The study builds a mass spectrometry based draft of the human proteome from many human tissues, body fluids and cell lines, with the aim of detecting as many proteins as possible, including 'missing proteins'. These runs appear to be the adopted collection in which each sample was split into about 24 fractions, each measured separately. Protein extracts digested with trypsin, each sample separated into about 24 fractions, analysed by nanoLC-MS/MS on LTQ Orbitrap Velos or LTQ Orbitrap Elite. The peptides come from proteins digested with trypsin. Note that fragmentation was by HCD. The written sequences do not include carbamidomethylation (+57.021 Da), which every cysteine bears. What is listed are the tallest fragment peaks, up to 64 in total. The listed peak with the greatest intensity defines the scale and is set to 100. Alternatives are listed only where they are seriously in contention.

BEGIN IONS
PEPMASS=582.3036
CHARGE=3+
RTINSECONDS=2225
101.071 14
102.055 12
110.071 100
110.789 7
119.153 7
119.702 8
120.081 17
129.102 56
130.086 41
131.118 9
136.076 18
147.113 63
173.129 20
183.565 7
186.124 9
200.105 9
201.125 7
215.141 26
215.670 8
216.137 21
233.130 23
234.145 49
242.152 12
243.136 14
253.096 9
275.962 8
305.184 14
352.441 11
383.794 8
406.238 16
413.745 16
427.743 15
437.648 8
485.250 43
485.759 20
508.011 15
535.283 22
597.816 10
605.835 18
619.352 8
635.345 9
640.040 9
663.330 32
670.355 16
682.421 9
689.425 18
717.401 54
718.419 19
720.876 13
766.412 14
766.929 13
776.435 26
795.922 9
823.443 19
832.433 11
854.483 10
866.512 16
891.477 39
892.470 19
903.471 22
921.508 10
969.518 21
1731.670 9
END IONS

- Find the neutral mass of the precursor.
  1743.889 Da, calculated as (m/z − 1.00728) × 3.

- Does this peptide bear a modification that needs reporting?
  Modifications to report: none.

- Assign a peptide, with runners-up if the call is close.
  VNSRFLHDLQETASK (0.99)

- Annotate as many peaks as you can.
  y1 147.113, y2 234.145, y3 305.184, y6 663.330, b6 717.401, b7^2 427.743, b8^2 485.250, b11^2 670.355, b12^2 720.876, y1-H2O 129.102, y1-NH3 130.086, y2-H2O 216.137, a2 186.124, int(LQ) 242.152, int(HD) 253.096, immonium Q 101.071, immonium E 102.055, immonium H 110.071, immonium F 120.081